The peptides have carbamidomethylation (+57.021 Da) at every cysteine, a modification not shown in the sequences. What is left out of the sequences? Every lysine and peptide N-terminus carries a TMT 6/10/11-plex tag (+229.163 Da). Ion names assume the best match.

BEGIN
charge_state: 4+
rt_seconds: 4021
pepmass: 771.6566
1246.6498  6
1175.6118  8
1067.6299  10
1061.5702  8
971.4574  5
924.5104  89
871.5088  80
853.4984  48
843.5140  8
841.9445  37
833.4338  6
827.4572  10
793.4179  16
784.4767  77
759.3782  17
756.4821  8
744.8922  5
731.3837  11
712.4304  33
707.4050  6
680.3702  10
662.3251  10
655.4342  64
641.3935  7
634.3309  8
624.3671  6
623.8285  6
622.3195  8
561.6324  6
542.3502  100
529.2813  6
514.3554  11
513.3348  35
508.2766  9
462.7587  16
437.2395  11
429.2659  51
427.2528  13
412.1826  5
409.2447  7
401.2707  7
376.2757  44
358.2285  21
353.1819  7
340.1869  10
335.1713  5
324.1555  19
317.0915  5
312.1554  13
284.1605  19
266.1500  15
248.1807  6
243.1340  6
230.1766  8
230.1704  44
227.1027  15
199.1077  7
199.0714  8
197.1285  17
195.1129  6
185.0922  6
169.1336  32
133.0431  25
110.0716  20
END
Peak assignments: {"376.28": "y1", "513.33": "y2", "641.39": "y3", "712.43": "y4", "827.46": "y5", "924.51": "y6", "462.76": "y6^2", "1061.57": "y7", "1175.61": "y8", "1246.65": "y9", "623.83": "y9^2", "680.37": "y10^2", "744.89": "y11^2", "793.42": "y12^2", "529.28": "y12^3", "841.94": "y13^2", "561.63": "y13^3", "358.23": "b1", "429.27": "b2", "542.35": "b3", "655.43": "b4", "784.48": "b5", "871.51": "b6", "1067.63": "b8", "624.37": "y3-NH3", "833.43": "y13-NH3^2", "853.50": "b6-H2O", "401.27": "a2", "514.36": "a3", "756.48": "a5", "843.51": "a6", "169.13": "int PV-CO", "185.09": "int SP", "195.11": "int PP", "197.13": "int PV", "199.11": "int PE-CO", "227.10": "int PE", "243.13": "int LE", "266.15": "int SPV-H2O", "284.16": "int SPV", "324.16": "int PPE", "340.19": "int PEL", "412.18": "int PDAQ", "427.25": "int AILE", "437.24": "int PPEL", "508.28": "int PPELA", "622.32": "int PPELAN", "662.33": "int PELANH", "110.07": "H immonium", "133.04": "C(cam) immonium", "230.17": "intact tag"}
Suggested sequence: QAILESPVSSCPPELANHPDAQHK 99%
Mods: only the fixed ones | Chemical formula: C128[13C]8H217N35[15N]2O42S | Bond coverage: 20 of 23 | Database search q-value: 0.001 | Measured neutral mass: 3082.597 Da

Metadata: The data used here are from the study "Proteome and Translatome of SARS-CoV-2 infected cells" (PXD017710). The sample was taken from Homo sapiens. Experimental condition: run type: fraction series; material: cells; fraction: 4. The proteins had been digested by trypsin. MS instrument: Q Exactive HF | fragmentation: HCD.